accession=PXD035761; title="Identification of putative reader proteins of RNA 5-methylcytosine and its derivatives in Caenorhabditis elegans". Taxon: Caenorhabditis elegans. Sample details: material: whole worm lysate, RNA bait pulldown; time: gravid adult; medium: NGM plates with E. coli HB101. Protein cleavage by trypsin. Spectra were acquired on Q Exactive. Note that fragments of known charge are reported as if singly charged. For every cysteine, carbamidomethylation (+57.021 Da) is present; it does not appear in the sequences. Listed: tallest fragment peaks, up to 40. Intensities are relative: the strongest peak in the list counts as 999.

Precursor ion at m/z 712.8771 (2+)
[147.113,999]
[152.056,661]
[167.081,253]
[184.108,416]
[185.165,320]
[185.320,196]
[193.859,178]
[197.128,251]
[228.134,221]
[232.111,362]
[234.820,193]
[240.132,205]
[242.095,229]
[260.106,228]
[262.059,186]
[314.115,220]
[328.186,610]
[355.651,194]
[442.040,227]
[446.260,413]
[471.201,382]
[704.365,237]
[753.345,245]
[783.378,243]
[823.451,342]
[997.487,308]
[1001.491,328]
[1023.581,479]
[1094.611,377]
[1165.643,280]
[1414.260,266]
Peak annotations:
y(1)+ +K 147.113
y(4)+ +GLE 446.260
y(7)+ +YTL 823.451
y(9)+ +SL 1023.581
y(10)+ +A 1094.611
y(11)+ +A 1165.643
b(2)+ +QM 260.106
b(2)-H2O+ 242.095
b(3)-NH3+ 314.115
b(5)-H2O+ 471.201
a(2)+ 232.111
prec-NH3++ 704.365
Potential peptides: {"QMAASLYTLGLEK": "99%"}
Modifications: none | Matched intensity: 45% | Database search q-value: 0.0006 | Protein: Medium-chain acyl-CoA ligase ACSF2, mitochondrial (acs-2, O18693) | Taxon: Caenorhabditis elegans | Neutral mass: 1423.740 Da